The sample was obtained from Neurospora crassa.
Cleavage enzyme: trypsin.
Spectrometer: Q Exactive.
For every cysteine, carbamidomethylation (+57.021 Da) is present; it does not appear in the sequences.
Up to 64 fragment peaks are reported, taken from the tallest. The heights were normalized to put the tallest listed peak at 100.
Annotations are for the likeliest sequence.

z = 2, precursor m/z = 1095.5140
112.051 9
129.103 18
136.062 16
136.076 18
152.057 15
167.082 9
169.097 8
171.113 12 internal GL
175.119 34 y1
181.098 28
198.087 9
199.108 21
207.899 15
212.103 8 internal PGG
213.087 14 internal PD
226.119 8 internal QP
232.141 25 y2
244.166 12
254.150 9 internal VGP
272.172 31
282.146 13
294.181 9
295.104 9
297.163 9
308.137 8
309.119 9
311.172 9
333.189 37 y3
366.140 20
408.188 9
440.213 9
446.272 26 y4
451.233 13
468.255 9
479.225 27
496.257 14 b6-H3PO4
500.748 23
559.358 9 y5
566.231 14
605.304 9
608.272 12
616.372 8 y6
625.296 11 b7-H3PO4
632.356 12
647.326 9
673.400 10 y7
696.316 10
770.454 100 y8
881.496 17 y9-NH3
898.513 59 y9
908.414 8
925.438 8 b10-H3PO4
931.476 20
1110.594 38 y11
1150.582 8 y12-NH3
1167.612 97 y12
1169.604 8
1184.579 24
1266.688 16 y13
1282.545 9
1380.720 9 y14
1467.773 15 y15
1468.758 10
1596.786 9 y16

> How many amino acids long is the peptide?
22 residues long.

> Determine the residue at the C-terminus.
It is arginine (R).

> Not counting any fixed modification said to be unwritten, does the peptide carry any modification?
Yes, this peptide carries phosphorylation on T4.

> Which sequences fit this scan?
ANGT(ph)GLESNVGPDQPGGIITGR
Confidence: 99%
Other candidates: none found